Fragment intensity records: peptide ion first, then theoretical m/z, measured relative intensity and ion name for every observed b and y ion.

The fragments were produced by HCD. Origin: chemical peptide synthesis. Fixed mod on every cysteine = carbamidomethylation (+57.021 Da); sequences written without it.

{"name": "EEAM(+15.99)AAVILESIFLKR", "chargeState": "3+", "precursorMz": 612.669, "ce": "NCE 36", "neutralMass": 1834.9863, "mass_to_charge": [892.5251, 1005.6091, 763.4825, 563.3664, 1118.6932, 175.1190, 676.4504, 416.2980, 503.3082, 259.0925, 1217.7616, 559.8502, 303.2139, 644.9030, 680.4216, 282.1868, 718.3076, 382.2449, 609.3845, 1288.7987, 619.2392, 1359.8358, 446.7662, 338.7289, 548.2021, 831.3917], "ab": [100, 97, 82, 69, 50, 27, 25, 23, 19, 14, 14, 13, 11, 11, 11, 10, 10, 9, 8, 8, 7, 6, 5, 4, 4, 4], "ion": ["y7+", "y8+", "y6+", "y4+", "y9+", "y1+", "y5+", "y3+", "y8++", "b2+", "y10+", "y9++", "y2+", "y11++", "y12++", "y4++", "b7+", "y6++", "y10++", "y11+", "b6+", "y12+", "y7++", "y5++", "b5+", "b8+"]}

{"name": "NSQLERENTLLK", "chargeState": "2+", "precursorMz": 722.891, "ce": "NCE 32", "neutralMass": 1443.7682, "mass_to_charge": [147.1128, 1185.5858, 260.1969, 536.7545, 1072.5018, 1298.6699, 330.1408, 971.4541, 665.8699, 1115.6418, 202.0822, 373.2809, 486.2307, 857.4112, 1002.5579, 873.5153, 443.2249, 622.3539, 728.3686, 474.3286, 1243.7004, 588.3715, 593.2966, 717.4141, 558.3246, 572.2675, 649.8386, 429.2092], "ab": [100, 93, 92, 71, 69, 60, 23, 20, 17, 16, 15, 15, 15, 13, 13, 11, 10, 9, 9, 8, 7, 6, 6, 5, 3, 3, 3, 2], "ion": ["y1+", "b10+", "y2+", "b9++", "b9+", "b11+", "b3+", "b8+", "y11++", "y9+", "b2+", "y3+", "b8++", "b7+", "y8+", "y7+", "b4+", "y10++", "b6+", "y4+", "y10+", "y5+", "b10++", "y6+", "y9++", "b5+", "b11++", "b7++"]}

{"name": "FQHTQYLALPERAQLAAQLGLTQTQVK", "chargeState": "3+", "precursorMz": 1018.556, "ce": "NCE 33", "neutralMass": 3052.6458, "mass_to_charge": [413.1932, 475.2875, 246.1812, 147.1128, 874.4993, 704.3937, 976.5498, 514.2408, 642.2994, 805.3628, 374.2398, 989.4839, 1102.5680, 276.1343, 603.3461, 987.5833, 1034.0421, 918.4468, 1068.6104, 1206.6841, 1125.1525, 1321.2372, 842.4337, 934.4943, 1186.6790, 1270.7134, 970.0129, 1119.0950, 817.4778, 1115.6418, 1257.7162, 898.9758, 1033.0918, 863.5021, 1090.5842, 1389.7667, 1498.8588, 1952.0924, 1226.1608, 1725.9969], "ab": [100, 58, 47, 40, 39, 38, 34, 33, 27, 27, 25, 23, 22, 21, 20, 20, 20, 18, 17, 16, 15, 14, 13, 12, 12, 12, 10, 10, 9, 8, 8, 7, 7, 6, 6, 6, 5, 5, 3, 3], "ion": ["b3+", "y4+", "y2+", "y1+", "y8+", "y6+", "y18++", "b4+", "b5+", "b6+", "y3+", "b8+", "b9+", "b2+", "y5+", "y9+", "b18++", "b7+", "y20++", "y22++", "y21++", "y24++", "b14++", "b16++", "y11+", "y23++", "b17++", "b20++", "y7+", "y10+", "y12+", "b15++", "y19++", "y16++", "b19++", "y25++", "y14+", "y18+", "b22++", "y16+"]}

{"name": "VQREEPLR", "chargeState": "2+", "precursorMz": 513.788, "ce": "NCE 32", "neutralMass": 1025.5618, "mass_to_charge": [514.2984, 385.2558, 642.3206, 175.1190, 852.4574, 643.3409, 513.2780, 228.1343, 370.1903, 384.2354, 464.2540, 321.6639, 400.2247], "ab": [100, 9, 9, 8, 6, 5, 3, 2, 2, 2, 2, 1, 1], "ion": ["y4+", "y3+", "b5+", "y1+", "b7+", "y5+", "b4+", "b2+", "b6++", "b3+", "y7++", "b5++", "y6++"]}

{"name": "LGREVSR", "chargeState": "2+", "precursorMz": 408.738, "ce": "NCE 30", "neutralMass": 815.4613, "mass_to_charge": [175.1190, 490.2620, 642.3569, 361.2194, 555.3250, 262.1510, 171.1128, 327.2139, 352.1959, 456.2565, 323.6852], "ab": [100, 15, 9, 8, 8, 7, 6, 5, 5, 5, 3], "ion": ["y1+", "y4+", "b6+", "y3+", "b5+", "y2+", "b2+", "b3+", "y6++", "b4+", "y5++"]}

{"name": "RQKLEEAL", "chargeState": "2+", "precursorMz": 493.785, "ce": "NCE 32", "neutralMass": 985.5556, "mass_to_charge": [428.2378, 784.4312, 655.3886, 132.1019, 392.7192, 203.1390, 526.3460, 855.4683, 413.2619, 285.1670, 328.1979, 263.6766, 332.1816], "ab": [100, 61, 50, 48, 47, 39, 30, 30, 26, 23, 21, 4, 4], "ion": ["b7++", "b6+", "b5+", "y1+", "b6++", "y2+", "b4+", "b7+", "b3+", "b2+", "b5++", "b4++", "y3+"]}

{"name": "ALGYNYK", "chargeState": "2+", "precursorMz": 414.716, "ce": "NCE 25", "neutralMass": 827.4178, "mass_to_charge": [644.3038, 185.1284, 379.1976, 757.3879, 310.1761, 424.2191, 587.2824, 242.1499], "ab": [100, 17, 7, 7, 4, 4, 4, 1], "ion": ["y5+", "b2+", "y6++", "y6+", "y2+", "y3+", "y4+", "b3+"]}

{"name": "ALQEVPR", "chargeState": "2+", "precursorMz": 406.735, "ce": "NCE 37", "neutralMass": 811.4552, "mass_to_charge": [272.1717, 628.3413, 500.2827, 371.2401, 175.1190, 185.1284, 741.4254, 313.1870], "ab": [100, 95, 72, 57, 38, 18, 4, 2], "ion": ["y2+", "y5+", "y4+", "y3+", "y1+", "b2+", "y6+", "b3+"]}

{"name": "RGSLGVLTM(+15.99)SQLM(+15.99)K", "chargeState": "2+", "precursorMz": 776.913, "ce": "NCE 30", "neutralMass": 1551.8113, "mass_to_charge": [294.1482, 683.4199, 147.1128, 1082.5585, 570.3358, 1146.5936, 630.3425, 1259.6776, 784.4676, 407.2323, 931.5030, 573.8004, 622.3229, 392.7374, 1018.5350, 1406.7130, 466.2551], "ab": [100, 65, 64, 53, 52, 52, 44, 42, 41, 37, 36, 33, 20, 18, 17, 15, 13], "ion": ["y2+", "b7+", "y1+", "y9+", "b6+", "b11+", "b12++", "b12+", "b8+", "y3+", "b9+", "b11++", "y5+", "b8++", "b10+", "b13+", "b9++"]}

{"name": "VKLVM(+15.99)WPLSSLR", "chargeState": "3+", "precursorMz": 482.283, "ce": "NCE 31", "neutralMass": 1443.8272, "mass_to_charge": [672.4039, 462.2671, 575.3511, 336.7056, 773.4379, 587.3585, 375.2350, 858.4832, 175.1190, 228.1707, 387.2226, 435.7489, 440.3231, 288.2030, 294.1829, 341.2547, 429.7452, 503.2629, 1005.5186], "ab": [100, 92, 52, 30, 24, 19, 11, 11, 7, 7, 4, 4, 4, 3, 3, 2, 2, 2, 2], "ion": ["y6+", "y4+", "y5+", "y6++", "b6+", "b5+", "y3+", "y7+", "y1+", "b2+", "b6++", "b7++", "b4+", "y2+", "b5++", "b3+", "y7++", "y8++", "y8+"]}

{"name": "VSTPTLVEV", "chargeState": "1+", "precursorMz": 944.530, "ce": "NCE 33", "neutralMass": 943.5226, "mass_to_charge": [657.3818, 599.3399, 247.1288, 486.2558, 288.1554, 346.1973, 698.4083, 459.2813, 758.4294, 827.4509, 187.1077], "ab": [100, 50, 35, 23, 19, 19, 17, 12, 10, 8, 6], "ion": ["y6+", "b6+", "y2+", "b5+", "b3+", "y3+", "b7+", "y4+", "y7+", "b8+", "b2+"]}

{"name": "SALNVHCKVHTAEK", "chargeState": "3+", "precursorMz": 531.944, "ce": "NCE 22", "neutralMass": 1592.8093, "mass_to_charge": [718.3774, 661.8353, 159.0764, 724.3592, 555.2797, 604.8138, 486.7502, 753.8959, 147.1128, 272.1605, 505.2660, 573.7955, 585.2991, 386.2034, 448.2402, 622.3307, 293.1532, 342.6874, 455.7318, 624.3193, 659.8379, 684.3675, 276.1554, 406.7349], "ab": [100, 54, 24, 24, 22, 16, 9, 8, 7, 7, 7, 6, 5, 4, 4, 3, 2, 2, 2, 2, 2, 2, 1, 1], "ion": ["y12++", "y11++", "b2+", "b13++", "y9++", "y10++", "y8++", "y13++", "y1+", "b3+", "b9++", "b10++", "y5+", "b4+", "y4+", "b6+", "y5++", "y6++", "b8++", "b11++", "b12++", "y6+", "y2+", "y7++"]}

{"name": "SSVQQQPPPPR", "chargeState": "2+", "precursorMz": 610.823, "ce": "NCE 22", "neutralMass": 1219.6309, "mass_to_charge": [563.3300, 658.3155, 691.3886, 466.2773, 474.2565, 530.2569, 523.7907, 819.4471, 402.1983, 369.2245, 755.3682, 947.5057, 272.1717, 852.4210, 274.1397, 410.2272, 949.4738], "ab": [100, 40, 13, 12, 10, 10, 9, 9, 8, 7, 5, 4, 3, 3, 2, 1, 1], "ion": ["y5+", "b6+", "y6+", "y4+", "y8++", "b5+", "y9++", "y7+", "b4+", "y3+", "b7+", "y8+", "y2+", "b8+", "b3+", "y7++", "b9+"]}

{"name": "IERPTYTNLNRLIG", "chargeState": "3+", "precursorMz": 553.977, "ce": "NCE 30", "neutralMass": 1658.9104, "mass_to_charge": [736.4044, 679.8624, 572.3515, 685.4355, 799.4785, 760.3988, 975.4894, 597.3355, 431.2269, 773.9205, 861.4465, 189.1234, 709.3992, 900.5261, 458.3085, 488.2484, 380.7030, 399.2350, 792.9465, 243.1339, 299.1714, 544.7904, 343.2214, 400.2429, 1088.5735], "ab": [100, 86, 84, 53, 52, 50, 38, 35, 20, 19, 18, 15, 15, 15, 11, 11, 10, 10, 9, 7, 5, 5, 2, 2, 2], "ion": ["b12++", "b11++", "y5+", "y6+", "y7+", "b6+", "b8+", "b5+", "b7++", "y13++", "b7+", "y2+", "y12++", "y8+", "y4+", "b8++", "b6++", "b3+", "b13++", "b2+", "b5++", "b9++", "y6++", "y7++", "b9+"]}